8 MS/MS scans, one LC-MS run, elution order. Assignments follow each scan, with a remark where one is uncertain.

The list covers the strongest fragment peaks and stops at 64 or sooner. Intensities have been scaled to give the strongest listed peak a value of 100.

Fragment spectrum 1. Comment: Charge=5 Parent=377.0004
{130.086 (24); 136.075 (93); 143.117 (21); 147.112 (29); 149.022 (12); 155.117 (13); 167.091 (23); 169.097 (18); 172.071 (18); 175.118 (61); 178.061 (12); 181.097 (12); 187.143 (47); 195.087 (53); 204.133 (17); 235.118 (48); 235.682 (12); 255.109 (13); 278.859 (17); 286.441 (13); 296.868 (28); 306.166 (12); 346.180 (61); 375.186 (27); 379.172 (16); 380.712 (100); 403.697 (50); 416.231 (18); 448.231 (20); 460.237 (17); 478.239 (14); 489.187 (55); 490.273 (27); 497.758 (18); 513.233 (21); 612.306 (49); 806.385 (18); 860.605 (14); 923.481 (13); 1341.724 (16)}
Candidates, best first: {"DKPHVNIGTIGHVDH[Carbamidomethyl]GK": 0.50, "DKPHVNIGTIGHVD[Carbamidomethyl]HGK": 0.25}
Explained peaks, assuming the first: [(346.180, "b6(2+)"), (403.697, "y7(2+)"), (612.306, "y5"), (147.112, "y1"), (375.186, "y6(2+)"), (130.086, "y1-NH3"), (513.233, "y4"), (448.231, "internal-PHVN"), (806.385, "y7"), (204.133, "y2"), (460.237, "y8(2+)"), (478.239, "b4")]

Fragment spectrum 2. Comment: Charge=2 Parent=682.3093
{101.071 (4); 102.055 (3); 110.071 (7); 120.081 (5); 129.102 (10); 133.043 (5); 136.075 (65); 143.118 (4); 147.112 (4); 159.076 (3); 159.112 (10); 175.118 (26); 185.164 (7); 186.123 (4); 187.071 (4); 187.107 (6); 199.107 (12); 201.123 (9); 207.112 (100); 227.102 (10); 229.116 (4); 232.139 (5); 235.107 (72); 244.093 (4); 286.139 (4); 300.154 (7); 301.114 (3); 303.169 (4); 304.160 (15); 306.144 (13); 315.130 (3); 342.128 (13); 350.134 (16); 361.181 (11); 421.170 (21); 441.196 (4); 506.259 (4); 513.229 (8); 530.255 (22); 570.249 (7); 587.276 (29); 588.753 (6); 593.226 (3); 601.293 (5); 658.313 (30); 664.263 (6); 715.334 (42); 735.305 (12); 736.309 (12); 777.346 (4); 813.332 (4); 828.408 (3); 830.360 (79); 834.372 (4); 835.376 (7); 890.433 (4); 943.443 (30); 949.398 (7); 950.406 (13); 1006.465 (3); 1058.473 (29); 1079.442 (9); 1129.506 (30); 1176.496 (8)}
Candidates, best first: {"AYADIDGAPEE[Carbamidomethyl]R": 0.40, "AYADIDGAPE[Carbamidomethyl]ER": 0.30, "AYADID[Carbamidomethyl]GAPEER": 0.05}
Explained peaks, assuming the first: [(207.112, "a2"), (830.360, "y7"), (235.107, "b2"), (136.075, "Y immonium"), (715.334, "y6"), (943.443, "y8"), (1129.506, "y10"), (658.313, "y5"), (587.276, "y4"), (1058.473, "y9"), (175.118, "y1"), (421.170, "b4"), (350.134, "internal-YAD"), (306.144, "b3"), (199.107, "internal-PE-CO"), (361.181, "y2"), (227.102, "internal-PE"), (201.123, "internal-DI-CO"), (570.249, "y4-NH3"), (300.154, "internal-ADI"), (187.071, "internal-AD"), (286.139, "internal-IDG"), (777.346, "b8"), (813.332, "y7-NH3"), (244.093, "internal-DGA"), (229.116, "internal-DI"), (159.076, "internal-AD-CO"), (102.055, "E immonium")]

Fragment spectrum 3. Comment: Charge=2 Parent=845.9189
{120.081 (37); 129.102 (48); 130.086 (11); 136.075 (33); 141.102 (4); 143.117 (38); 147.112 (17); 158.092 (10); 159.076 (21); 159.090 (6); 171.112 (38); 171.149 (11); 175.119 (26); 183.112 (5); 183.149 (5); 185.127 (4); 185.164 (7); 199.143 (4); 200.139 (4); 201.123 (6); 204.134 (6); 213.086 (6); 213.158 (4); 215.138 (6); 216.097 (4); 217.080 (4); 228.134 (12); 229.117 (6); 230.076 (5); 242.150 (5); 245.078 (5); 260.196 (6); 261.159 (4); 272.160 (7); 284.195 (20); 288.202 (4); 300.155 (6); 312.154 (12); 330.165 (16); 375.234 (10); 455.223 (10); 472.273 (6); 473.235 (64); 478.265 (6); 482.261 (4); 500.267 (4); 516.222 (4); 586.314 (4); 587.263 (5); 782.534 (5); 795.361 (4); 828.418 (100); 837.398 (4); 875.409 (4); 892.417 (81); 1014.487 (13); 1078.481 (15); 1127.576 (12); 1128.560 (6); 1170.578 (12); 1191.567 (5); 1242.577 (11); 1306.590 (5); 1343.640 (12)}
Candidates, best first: {"AVLTDLE[Carbamidomethyl]PGTM[Oxidation]DSIR": 0.70}
Explained peaks: [(828.418, "y8-CH4SO"), (892.417, "y8"), (473.235, "y4-NH3"), (143.117, "a2"), (171.112, "b2"), (175.119, "y1"), (284.195, "b3"), (330.165, "internal-LTD"), (1078.481, "y9"), (1014.487, "y9-CH4SO"), (312.154, "internal-LTD-H2O"), (1343.640, "y12-CH4SO"), (158.092, "y1-NH3"), (375.234, "y3"), (472.273, "a5"), (1306.590, "y11"), (1191.567, "y10"), (795.361, "y7"), (482.261, "b5-H2O"), (288.202, "y2"), (837.398, "precursor-NH3(2+)"), (500.267, "b5")]

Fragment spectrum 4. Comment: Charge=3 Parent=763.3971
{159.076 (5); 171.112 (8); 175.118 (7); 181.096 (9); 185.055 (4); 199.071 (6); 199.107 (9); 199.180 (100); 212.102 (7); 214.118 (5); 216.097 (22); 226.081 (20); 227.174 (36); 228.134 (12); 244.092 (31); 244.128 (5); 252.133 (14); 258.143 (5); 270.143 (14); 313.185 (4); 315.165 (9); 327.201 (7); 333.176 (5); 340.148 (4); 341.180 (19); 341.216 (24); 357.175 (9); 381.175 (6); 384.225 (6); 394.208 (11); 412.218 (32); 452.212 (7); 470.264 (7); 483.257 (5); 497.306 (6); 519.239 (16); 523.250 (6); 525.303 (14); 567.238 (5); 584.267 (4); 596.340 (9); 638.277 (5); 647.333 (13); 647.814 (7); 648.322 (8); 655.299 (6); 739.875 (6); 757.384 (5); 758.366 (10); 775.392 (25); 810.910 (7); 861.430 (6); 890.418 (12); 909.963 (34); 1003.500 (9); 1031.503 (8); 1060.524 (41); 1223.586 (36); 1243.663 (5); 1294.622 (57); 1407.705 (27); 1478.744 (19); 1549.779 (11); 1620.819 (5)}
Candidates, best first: {"IINEPTAAAIAYGLDQKGEE[Carbamidomethyl]K": 0.70}
Explained peaks: [(199.180, "a2"), (1294.622, "y11"), (1060.524, "y9"), (227.174, "b2"), (1223.586, "y10"), (909.963, "y17(2+)"), (412.218, "internal-PTAAA"), (244.092, "internal-NE"), (1407.705, "y12"), (775.392, "y6"), (341.216, "b3"), (216.097, "internal-NE-CO"), (226.081, "internal-NE-H2O"), (341.180, "internal-PTAA"), (1478.744, "y13"), (519.239, "y4"), (252.133, "internal-PTA-H2O"), (525.303, "internal-PTAAAI"), (270.143, "internal-PTA"), (647.333, "y5"), (228.134, "internal-IN"), (890.418, "y7"), (1549.779, "y14"), (758.366, "y6-NH3"), (315.165, "y2-H2O"), (1003.500, "y8"), (181.096, "internal-PT-H2O"), (357.175, "internal-INE"), (199.107, "internal-PT"), (1031.503, "y19(2+)"), (171.112, "internal-GL"), (327.201, "internal-AAAI"), (810.910, "y15(2+)"), (470.264, "b4"), (647.814, "y11(2+)"), (739.875, "y13(2+)"), (861.430, "y16(2+)"), (333.176, "y2"), (244.128, "internal-TAA"), (214.118, "internal-AAA"), (1620.819, "y15"), (757.384, "precursor-H2O(3+)")]

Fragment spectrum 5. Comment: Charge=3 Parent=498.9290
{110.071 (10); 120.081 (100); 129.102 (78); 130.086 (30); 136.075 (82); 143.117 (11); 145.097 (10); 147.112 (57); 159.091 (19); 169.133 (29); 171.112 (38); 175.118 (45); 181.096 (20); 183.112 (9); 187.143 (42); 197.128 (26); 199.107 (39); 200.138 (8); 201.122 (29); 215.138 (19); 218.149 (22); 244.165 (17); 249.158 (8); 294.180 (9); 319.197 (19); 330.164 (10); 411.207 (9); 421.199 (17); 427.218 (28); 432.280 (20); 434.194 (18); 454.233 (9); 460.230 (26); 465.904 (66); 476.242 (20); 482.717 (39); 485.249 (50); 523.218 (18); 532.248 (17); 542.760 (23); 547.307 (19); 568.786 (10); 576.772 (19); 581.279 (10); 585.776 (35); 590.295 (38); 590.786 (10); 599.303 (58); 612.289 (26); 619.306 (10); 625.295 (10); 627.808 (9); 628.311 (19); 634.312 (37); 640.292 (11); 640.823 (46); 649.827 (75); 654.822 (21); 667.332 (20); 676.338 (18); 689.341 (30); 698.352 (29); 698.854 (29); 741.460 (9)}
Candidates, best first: {"VPTIDVSVVDLTAK plus a calcium ion in place of two protons (+37.947 Da), site not determined": 0.90}
Protein: Glyceraldehyde-3-phosphate dehydrogenase (GapC1, Q9M7R4); Location: 274-287; Species: Phaeodactylum tricornutum
Explained peaks: [(129.102, "y1-H2O"), (649.827, "y12(2+)"), (465.904, "y13(3+)"), (599.303, "y11(2+)"), (147.112, "y1"), (485.249, "y9(2+)"), (640.823, "y12-H2O(2+)"), (590.295, "y11-H2O(2+)"), (130.086, "y1-NH3"), (689.341, "y13-H2O(2+)"), (698.854, "y13(2+)+i"), (201.122, "y2-NH3"), (698.352, "y13(2+)"), (169.133, "a2"), (427.218, "internal-PTID"), (197.128, "b2"), (542.760, "y10(2+)"), (218.149, "y2"), (476.242, "y9-H2O(2+)"), (432.280, "y4"), (319.197, "y3"), (590.786, "y11-NH3(2+)"), (330.164, "internal-TID"), (200.138, "y2-H2O")]

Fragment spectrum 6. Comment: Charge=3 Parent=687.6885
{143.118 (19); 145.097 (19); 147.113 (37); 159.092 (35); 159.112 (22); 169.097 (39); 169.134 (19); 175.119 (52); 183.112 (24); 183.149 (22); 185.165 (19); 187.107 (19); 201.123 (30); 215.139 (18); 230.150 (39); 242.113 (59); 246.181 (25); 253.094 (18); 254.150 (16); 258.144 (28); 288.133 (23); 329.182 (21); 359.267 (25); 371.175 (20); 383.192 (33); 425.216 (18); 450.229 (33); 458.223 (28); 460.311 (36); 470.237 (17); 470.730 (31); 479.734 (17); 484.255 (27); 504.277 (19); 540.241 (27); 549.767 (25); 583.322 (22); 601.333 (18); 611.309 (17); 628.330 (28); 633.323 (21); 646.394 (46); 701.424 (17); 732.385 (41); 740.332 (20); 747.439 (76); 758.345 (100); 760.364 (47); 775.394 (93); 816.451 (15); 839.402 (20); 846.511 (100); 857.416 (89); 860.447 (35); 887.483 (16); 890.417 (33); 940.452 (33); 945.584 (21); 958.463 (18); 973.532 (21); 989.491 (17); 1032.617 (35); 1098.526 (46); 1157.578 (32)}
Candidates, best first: {"[Carbamidomethyl]-SIAELGIYPAVDPLDSTSR": 0.55, "SIAE[Carbamidomethyl]LGIYPAVDPLDSTSR": 0.10}
Explained peaks, assuming the first: [(775.394, "y7"), (175.119, "y1"), (230.150, "a2"), (450.229, "y4"), (890.417, "y8"), (1157.578, "y11"), (628.330, "b6"), (258.144, "b2"), (458.223, "b4"), (329.182, "b3"), (989.491, "y9")]

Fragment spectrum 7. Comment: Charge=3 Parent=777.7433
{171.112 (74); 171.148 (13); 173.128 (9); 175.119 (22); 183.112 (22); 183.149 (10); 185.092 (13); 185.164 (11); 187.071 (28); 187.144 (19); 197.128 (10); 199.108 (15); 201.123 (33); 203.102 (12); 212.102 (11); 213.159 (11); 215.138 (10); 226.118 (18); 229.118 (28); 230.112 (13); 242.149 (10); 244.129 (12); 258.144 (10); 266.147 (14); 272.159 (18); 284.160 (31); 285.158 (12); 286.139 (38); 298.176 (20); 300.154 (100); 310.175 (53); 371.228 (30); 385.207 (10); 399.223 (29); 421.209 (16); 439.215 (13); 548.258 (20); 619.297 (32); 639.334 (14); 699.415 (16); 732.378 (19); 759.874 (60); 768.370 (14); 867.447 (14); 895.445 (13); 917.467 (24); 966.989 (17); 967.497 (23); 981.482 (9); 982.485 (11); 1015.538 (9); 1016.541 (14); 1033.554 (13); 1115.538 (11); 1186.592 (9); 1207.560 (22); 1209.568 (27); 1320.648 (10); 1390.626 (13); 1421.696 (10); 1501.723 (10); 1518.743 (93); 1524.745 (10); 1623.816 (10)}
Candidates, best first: no confident match

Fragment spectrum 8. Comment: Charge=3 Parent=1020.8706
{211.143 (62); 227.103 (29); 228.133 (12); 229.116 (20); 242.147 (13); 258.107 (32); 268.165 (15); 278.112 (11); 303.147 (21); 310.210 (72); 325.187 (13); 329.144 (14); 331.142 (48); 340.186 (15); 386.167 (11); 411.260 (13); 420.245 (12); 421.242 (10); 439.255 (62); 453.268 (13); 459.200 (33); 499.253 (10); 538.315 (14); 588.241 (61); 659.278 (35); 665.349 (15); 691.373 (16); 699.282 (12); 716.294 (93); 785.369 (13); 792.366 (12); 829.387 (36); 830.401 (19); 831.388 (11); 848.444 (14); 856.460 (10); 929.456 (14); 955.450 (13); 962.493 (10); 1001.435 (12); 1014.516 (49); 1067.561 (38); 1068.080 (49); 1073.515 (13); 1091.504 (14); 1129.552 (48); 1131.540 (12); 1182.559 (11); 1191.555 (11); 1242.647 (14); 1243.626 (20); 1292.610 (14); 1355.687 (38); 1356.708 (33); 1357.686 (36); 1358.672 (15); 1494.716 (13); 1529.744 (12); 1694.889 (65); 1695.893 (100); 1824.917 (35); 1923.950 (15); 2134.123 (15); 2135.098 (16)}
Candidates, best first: {"[Carbamidomethyl]-IC[Carbamidomethyl]QEAGLVPIVEPEILIDGTHDLATTAK": 0.40}
Explained peaks: [(1695.893, "y16+i"), (716.294, "b6"), (310.210, "internal-LVP"), (1694.889, "y16"), (439.255, "internal-PIVE"), (588.241, "b4"), (1014.516, "y10"), (1129.552, "y11"), (331.142, "b2"), (829.387, "b7"), (659.278, "b5"), (1356.708, "y26-H2O(2+)"), (459.200, "b3"), (258.107, "internal-EAG"), (303.147, "a2"), (340.186, "internal-PEI"), (665.349, "internal-PIVEPE"), (329.144, "internal-QEA"), (1242.647, "y12"), (242.147, "internal-AGL"), (453.268, "internal-PEIL"), (699.282, "b6-NH3"), (420.245, "y4"), (386.167, "internal-QEAG"), (856.460, "y8"), (499.253, "y10-NH3(2+)")]

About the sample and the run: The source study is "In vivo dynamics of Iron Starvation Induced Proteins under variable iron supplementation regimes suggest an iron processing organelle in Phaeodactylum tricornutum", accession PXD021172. Organism(s): Phaeodactylum tricornutum. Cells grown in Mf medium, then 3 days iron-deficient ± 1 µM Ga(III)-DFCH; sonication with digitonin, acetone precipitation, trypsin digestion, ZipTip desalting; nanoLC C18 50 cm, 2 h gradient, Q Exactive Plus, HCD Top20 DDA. Recorded for this sample: material: cells. Digestion protease: trypsin. MS used: Q Exactive Plus.